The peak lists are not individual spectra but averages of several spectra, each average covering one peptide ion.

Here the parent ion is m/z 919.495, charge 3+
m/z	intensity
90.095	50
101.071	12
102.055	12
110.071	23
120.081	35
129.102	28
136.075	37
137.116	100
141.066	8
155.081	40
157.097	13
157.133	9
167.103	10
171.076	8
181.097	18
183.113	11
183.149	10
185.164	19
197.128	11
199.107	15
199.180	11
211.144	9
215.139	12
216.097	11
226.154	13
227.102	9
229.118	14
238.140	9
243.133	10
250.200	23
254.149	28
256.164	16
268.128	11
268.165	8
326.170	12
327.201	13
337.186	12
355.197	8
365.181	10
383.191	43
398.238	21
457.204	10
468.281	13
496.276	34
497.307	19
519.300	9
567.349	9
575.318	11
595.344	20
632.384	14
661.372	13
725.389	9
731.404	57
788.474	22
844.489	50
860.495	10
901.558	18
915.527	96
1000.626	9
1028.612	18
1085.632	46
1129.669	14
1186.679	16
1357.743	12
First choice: GVLK[Deamidated]PGVELVEPTSGN[Deamidated]TGIALAYVAAAR[Deamidated]
Probability correct: 0.60
Fragment matches: 326.170 y6 2+, 157.097 b2, 497.307 b10 2+, 268.165 b6-H2O 2+, 129.102 a2, 102.055 immonium E, 136.075 immonium Y

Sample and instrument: The sample was prepared from Escherichia coli. Dissociation method: HCD.